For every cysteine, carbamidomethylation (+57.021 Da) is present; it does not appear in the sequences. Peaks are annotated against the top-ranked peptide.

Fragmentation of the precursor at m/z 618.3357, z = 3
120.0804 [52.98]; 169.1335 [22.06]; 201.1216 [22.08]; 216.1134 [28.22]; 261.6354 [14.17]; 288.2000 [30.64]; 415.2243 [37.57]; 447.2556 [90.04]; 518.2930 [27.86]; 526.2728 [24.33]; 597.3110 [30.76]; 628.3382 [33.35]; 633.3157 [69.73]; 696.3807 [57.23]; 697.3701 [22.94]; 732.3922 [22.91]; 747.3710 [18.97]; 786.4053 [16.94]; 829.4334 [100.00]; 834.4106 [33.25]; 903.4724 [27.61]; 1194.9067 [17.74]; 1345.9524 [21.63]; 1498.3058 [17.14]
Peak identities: imm F = 120.0804, y2+ = 288.2000, y7++ = 415.2243, y4+ = 518.2930, b4+ = 526.2728, b5+ = 597.3110, y5+ = 633.3157, b6+ = 696.3807, y6+ = 732.3922, y7+ = 829.4334
Top candidate: FLHQAVLNTPVDTEIR
Conf.: 99%
Modifications: none; Chemical formula: C83H133N23O25; Calculated monoisotopic mass: 1851.9843 Da; Share of listed intensity explained: 54%; Backbone bonds with an ion: 8 of 15; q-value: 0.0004; Source protein: Vitellogenin-6 (vit-6, P18948); Protein positions: 933-948; Species: Caenorhabditis elegans; Observed mass: 1851.985 Da

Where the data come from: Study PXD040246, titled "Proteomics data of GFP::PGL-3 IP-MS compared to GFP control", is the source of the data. Species of origin: Caenorhabditis elegans. The digestion used trypsin. Spectra from Orbitrap Exploris 480, fragmentation method HCD.